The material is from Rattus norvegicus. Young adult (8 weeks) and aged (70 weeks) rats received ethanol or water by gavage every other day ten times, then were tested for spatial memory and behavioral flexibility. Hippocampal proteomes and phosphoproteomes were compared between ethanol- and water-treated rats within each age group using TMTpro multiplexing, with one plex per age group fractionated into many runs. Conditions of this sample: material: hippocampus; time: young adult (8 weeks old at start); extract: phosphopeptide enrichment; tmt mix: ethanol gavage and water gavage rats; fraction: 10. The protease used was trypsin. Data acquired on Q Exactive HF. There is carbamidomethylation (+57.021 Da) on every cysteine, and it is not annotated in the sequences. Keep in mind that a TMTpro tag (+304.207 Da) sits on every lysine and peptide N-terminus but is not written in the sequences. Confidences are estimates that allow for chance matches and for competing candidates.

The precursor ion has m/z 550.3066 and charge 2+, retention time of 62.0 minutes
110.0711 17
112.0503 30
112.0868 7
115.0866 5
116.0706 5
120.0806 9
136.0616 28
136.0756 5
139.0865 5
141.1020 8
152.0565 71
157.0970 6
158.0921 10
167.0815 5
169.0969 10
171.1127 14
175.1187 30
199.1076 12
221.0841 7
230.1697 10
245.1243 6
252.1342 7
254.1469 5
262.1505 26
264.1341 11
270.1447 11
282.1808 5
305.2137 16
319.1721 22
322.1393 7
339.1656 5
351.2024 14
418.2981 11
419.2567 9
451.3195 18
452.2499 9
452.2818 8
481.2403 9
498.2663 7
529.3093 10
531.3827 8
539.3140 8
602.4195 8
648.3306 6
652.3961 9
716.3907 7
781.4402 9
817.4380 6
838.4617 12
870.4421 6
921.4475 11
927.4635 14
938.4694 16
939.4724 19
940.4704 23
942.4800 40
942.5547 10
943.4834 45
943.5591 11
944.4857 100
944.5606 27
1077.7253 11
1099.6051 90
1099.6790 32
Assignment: FSLEGSR, strong
PTMs: only the fixed ones
Theoretical neutral mass: 1098.5994 Da
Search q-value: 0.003
Residues whose order the peaks leave open: none
Interpreted peaks:
  112.0868 imm(R-NH3)
  120.0806 imm(F)
  158.0921 y1-NH3
  175.1187 y1
  245.1243 y2-NH3
  262.1505 y2
  305.2137 intact tag
  319.1721 y3
  452.2818 b1
  539.3140 b2
  648.3306 y6
  652.3961 b3
  781.4402 b4
  838.4617 b5
  1099.6051 precursor